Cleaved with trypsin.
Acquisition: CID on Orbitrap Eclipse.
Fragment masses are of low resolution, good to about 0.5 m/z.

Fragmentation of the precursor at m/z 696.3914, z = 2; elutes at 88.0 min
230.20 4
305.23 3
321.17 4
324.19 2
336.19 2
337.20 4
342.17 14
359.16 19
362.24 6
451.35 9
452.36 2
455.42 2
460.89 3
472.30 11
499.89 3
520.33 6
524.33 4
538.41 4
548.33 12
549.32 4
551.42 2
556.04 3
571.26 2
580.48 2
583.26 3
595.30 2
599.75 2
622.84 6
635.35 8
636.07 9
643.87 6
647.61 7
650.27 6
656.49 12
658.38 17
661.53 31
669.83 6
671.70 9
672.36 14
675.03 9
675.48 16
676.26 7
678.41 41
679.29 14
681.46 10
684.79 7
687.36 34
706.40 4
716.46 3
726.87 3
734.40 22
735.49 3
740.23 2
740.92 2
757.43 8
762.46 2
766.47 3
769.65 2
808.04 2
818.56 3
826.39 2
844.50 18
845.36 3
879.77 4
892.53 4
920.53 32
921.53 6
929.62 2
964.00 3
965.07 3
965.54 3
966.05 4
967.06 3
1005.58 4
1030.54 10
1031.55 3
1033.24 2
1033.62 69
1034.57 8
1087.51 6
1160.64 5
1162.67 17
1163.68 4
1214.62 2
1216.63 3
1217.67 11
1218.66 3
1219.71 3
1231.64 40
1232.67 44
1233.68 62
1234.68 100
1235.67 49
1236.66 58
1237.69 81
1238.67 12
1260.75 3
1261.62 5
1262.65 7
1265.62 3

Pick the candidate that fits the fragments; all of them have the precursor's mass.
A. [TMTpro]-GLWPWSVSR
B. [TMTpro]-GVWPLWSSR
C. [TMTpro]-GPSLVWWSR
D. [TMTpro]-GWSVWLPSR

The peptide is [TMTpro]-GWSVWLPSR (D). Number of matched b and y ions: 5 for A, 6 for B, 3 for C and 13 for D.

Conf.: firm, 99%
Ions assigned: y3 359.16, y4 472.30, y5 658.38, y6 757.43, y7 844.50, y8 1030.54, b1 362.24, b2 548.33, b3 635.35, b4 734.40, b5 920.53, b6 1033.62, b8 1217.67, y3-NH3 342.17, y7-H2O 826.39, b4-H2O 716.46, a2 520.33, a4 706.40, a5 892.53, a6 1005.58, precursor-H2O++ 687.36, b2 isotope 549.32, b4 isotope 735.49, y7 isotope 845.36, b5 isotope 921.53, y8 isotope 1031.55, b6 isotope 1034.57, b8 isotope 1218.66